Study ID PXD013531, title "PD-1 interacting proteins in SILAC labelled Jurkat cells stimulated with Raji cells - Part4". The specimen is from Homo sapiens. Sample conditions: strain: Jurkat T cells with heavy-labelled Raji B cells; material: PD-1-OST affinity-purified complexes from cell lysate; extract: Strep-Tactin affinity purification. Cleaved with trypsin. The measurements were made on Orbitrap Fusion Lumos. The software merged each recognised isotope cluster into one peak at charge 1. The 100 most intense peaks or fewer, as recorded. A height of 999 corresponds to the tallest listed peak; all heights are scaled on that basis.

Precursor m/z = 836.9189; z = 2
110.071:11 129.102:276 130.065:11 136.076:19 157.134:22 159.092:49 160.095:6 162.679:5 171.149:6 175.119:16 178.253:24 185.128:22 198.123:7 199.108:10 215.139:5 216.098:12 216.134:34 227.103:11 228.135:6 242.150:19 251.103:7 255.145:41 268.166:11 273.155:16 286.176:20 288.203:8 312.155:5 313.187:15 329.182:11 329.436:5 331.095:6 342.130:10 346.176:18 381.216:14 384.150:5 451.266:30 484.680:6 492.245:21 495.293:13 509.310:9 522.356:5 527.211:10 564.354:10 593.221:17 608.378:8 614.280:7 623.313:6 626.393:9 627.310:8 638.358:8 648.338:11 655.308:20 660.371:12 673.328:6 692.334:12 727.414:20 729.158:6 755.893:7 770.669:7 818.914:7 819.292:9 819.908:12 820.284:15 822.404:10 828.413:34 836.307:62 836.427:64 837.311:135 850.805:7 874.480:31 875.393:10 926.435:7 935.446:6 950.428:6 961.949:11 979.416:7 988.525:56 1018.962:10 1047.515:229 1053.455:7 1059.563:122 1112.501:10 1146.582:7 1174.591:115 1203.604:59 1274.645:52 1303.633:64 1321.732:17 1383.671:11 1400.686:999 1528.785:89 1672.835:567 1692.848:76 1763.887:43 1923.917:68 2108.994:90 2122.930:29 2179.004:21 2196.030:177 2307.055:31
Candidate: GSKPEDANFYLYLR, 99%
Mods: none
Calculated monoisotopic mass: 1671.8257 Da
Protein match: T-cell surface glycoprotein CD3 epsilon chain (CD3E, P07766)
Position in protein: 102-115
Taxon: Homo sapiens
Measured neutral mass: 1671.823 Da
Order not shown by the fragments: G1-S2
Fragment matches: y1+ = 175.119, y2+ = 288.203, y3+ = 451.266, y4+ = 564.354, y5+ = 727.414, y6+ = 874.480, y7+ = 988.525, y8+ = 1059.563, y9+ = 1174.591, y10+ = 1303.633, y11+ = 1400.686, y12+ = 1528.785, b3+ = 273.155, b6+ = 614.280, y11-NH3+ = 1383.671, y11-NH3++ = 692.334, y12-H2O++ = 755.893, b3-H2O+ = 255.145, precursor-NH3++ = 828.413, precursor+ = 1672.835, SK-H2O internal = 198.123, PE-CO internal = 199.108, SK internal = 216.134, PE internal = 227.103, SKP internal = 313.187, PED internal = 342.130, PEDAN internal = 527.211, imm Y = 136.076